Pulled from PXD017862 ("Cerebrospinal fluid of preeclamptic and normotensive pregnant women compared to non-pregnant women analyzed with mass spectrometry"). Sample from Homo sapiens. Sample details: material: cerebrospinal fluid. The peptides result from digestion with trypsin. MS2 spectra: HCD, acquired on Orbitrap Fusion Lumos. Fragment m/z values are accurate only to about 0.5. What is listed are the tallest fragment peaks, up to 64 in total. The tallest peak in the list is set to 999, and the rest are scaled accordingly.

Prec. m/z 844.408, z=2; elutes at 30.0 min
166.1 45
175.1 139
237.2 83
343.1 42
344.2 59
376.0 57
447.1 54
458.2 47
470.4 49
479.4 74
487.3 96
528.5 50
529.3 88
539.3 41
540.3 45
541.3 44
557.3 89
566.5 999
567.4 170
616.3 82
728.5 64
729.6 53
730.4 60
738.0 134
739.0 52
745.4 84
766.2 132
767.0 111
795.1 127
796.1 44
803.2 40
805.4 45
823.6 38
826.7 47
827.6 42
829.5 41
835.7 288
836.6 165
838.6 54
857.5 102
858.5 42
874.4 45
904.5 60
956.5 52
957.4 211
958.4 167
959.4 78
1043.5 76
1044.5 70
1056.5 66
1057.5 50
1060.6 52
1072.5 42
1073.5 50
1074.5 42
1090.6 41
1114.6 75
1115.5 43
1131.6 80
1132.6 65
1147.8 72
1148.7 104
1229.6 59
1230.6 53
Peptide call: VGGPMDASVEEEGVRR (very strong)
Molecular formula: C68H114N22O26S; Calculated monoisotopic mass: 1686.7995 Da; Bonds covered: 10 of 15; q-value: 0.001; Measured neutral mass: 1686.801 Da; Stretches of unproven order: P4-D6, S8-V9, G13-R15
Fragment ions: [(566.5, "y(10)^2"), (835.7, "precursor-H2O^2"), (175.1, "y(1)"), (738.0, "y(13)^2"), (766.2, "y(14)^2"), (795.1, "y(15)^2"), (857.5, "y(7)-NH3"), (487.3, "y(4)"), (557.3, "b(6)"), (529.3, "a(6)"), (745.4, "y(6)"), (616.3, "y(5)"), (1131.6, "y(10)"), (1043.5, "y(9)-NH3"), (1114.6, "y(10)-NH3"), (1132.6, "y(10) iso1"), (1229.6, "y(11)-NH3"), (1060.6, "y(9)"), (956.5, "y(8)-NH3"), (874.4, "y(7)"), (1115.5, "y(10)-NH3 iso1"), (858.5, "y(7)-NH3 iso1"), (1072.5, "b(11)"), (539.3, "b(6)-H2O")]